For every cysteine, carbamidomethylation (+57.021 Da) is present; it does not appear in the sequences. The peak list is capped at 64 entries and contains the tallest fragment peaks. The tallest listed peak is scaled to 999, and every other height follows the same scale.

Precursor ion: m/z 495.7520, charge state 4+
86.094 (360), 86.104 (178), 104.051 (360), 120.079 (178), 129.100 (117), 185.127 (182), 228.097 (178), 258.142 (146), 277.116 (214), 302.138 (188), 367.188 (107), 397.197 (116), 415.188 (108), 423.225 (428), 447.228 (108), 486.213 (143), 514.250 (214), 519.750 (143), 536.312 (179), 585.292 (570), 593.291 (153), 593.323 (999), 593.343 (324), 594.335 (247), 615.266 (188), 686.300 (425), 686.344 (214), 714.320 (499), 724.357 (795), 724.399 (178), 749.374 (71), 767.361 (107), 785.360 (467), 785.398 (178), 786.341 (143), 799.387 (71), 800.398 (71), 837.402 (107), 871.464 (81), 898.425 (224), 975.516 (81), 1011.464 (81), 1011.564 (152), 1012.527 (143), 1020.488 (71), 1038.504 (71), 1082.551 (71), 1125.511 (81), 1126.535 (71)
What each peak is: 423.225 (y3), 536.312 (y4), 593.323 (y5), 724.357 (y6), 1082.551 (y10), 514.250 (b5), 585.292 (b6), 714.320 (b7), 785.360 (b8), 129.100 (y1-18), 258.142 (y2-18), 767.361 (b8-18), 1038.504 (b11-18), 185.127 (int AL), 277.116 (int FE), 86.094 (imm(L/I)), 104.051 (imm(M)), 120.079 (imm(F))
Proposed peptides:
* VPSTEAEALASSLMGLFEK	99%
Mass error: -6.7 ppm | Backbone bonds with an ion: 9 of 18 | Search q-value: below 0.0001 | Source protein: Rab GDP dissociation inhibitor beta (GDI2, P50395) | Location: 119-137 | Species: Homo sapiens | Measured neutral mass: 1978.979 Da | Order taken from the database: V1-E5, A10-L13, F17-K19

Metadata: Material from Homo sapiens was analysed. Experimental condition: material: induced pluripotent stem cells; strain: 32R1-P32. Proteolysis was carried out with trypsin. Run on TripleTOF 5600.